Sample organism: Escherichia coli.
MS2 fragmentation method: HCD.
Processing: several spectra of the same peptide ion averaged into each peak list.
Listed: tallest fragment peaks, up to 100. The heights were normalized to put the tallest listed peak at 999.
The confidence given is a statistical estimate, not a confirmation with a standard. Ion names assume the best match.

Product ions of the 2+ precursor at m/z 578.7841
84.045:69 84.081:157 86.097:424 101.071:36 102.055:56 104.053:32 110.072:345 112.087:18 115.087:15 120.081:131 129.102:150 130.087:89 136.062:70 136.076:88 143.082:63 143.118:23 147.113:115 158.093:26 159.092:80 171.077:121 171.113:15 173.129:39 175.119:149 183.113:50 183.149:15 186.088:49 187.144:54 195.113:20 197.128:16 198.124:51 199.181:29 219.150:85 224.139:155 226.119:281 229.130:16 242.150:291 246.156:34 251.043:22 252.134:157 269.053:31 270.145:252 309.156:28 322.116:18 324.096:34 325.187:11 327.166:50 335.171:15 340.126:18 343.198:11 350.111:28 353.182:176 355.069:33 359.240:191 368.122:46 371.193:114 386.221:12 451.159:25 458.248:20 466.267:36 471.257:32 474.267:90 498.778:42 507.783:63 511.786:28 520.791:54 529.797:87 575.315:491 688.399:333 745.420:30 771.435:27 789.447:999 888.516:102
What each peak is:
y1 +R 175.119
y2 +A 246.156
y3 +L 359.240
y4 +D 474.267
y5 +T 575.315
y6 +I 688.399
y7 +T 789.447
y8 +V 888.516
b2 +S(ph)T 269.053
b3 +V 368.122
y1-NH3 158.093
y2-NH3 229.130
y7-H2O 771.435
y7-H2O++ 386.221
b2-H3PO4 171.077
b2-H2O 251.043
b3-H3PO4 270.145
b3-H2O 350.111
b4-H3PO4 371.193
b4-H2O 451.159
a3 340.126
precursor-H3PO4++ 529.797
Imm-L/I 86.097
Imm-R-NH3 112.087
Possible sequences:
1. S(ph)TVTITDLAR: 70%
2. ST(ph)VTITDLAR: 25%
The doubt is over which residue is modified.
Taxon: Escherichia coli